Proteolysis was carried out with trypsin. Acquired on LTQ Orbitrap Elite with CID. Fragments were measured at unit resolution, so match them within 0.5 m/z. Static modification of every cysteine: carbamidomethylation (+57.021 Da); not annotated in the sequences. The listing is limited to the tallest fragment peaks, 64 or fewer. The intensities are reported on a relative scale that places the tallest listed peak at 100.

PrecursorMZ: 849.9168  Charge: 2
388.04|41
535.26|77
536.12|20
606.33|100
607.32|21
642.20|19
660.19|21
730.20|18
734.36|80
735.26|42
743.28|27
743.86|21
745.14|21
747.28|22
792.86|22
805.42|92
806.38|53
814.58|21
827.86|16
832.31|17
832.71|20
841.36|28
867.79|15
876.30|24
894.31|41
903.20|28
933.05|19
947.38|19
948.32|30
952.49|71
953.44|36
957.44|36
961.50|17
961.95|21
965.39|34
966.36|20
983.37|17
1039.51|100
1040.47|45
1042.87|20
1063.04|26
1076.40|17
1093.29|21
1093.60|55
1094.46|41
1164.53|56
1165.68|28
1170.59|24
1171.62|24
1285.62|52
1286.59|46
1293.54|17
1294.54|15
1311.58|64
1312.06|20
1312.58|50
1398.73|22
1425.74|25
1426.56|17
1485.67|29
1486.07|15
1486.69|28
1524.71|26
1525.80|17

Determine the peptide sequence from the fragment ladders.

Precursor m/z 849.9168, charge 2+, neutral mass 1697.819 Da.

From a start of water plus a proton (19.018), the y ions read from the C-terminal end:
y? 388.04: +369.02 = residues left unassigned
y? 535.26: +147.22 = F
y? 606.33: +71.07 = A
y? 734.36: +128.03 = K/Q
y? 805.42: +71.06 = A
y? 952.49: +147.07 = F
y? 1039.51: +87.02 = S
y? 1170.59: +131.08 = M
y? 1285.62: +115.03 = D
y? 1398.73: +113.11 = L/I
y? 1485.67: +86.94 = S
Step from the last y ion to MH+: 213.16 = maybe G + R, or N + V; order not shown

Stepping through the b ions from the N-terminus, beginning from a proton (1.007):
b? 660.19: +659.18 = residues left unassigned
b? 747.28: +87.09 = S
b? 894.31: +147.03 = F
b? 965.39: +71.08 = A
b? 1093.60: +128.21 = K/Q
b? 1164.53: +70.93 = A
b? 1311.58: +147.05 = F
b? 1425.74: +114.16 = N
b? 1524.71: +98.97 = V
End of the b ladder to MH+ - H2O: 156.11 = R

So far the sequence reads <213.16>SLDMSFA(K/Q)AFNVR, with masses in place of the unread parts. L stands for leucine or isoleucine, which have the same mass.

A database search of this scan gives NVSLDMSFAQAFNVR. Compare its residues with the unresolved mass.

NV weighs 213.111, for the gap of 213.16.
Calculated mass 1697.820 Da; observed 1697.819 Da.

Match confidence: high, 99%
Assignments:
y_3	388.04
y_4	535.26
y_5	606.33
y_6	734.36
y_7	805.42
y_8	952.49
y_9	1039.51
y_10	1170.59
y_11	1285.62
y_12	1398.73
y_13	1485.67
y_13++	743.28
y_14++	792.86
b_6	660.19
b_7	747.28
b_8	894.31
b_9	965.39
b_10	1093.60
b_11	1164.53
b_12	1311.58
b_13	1425.74
b_14	1524.71
b_6-H2O	642.20
b_7-NH3	730.20
b_8-H2O	876.30
b_9-H2O	947.38
b_9-NH3	948.32
b_10-NH3	1076.40
b_12-H2O	1293.54
y_4 iso1	536.12
y_5 iso1	607.32
y_6 iso1	735.26
y_7 iso1	806.38
y_8 iso1	953.44
b_9 iso1	966.36
y_9 iso1	1040.47
b_10 iso1	1094.46
b_11 iso1	1165.68
y_11 iso1	1286.59
b_13 iso1	1426.56
b_14 iso1	1525.80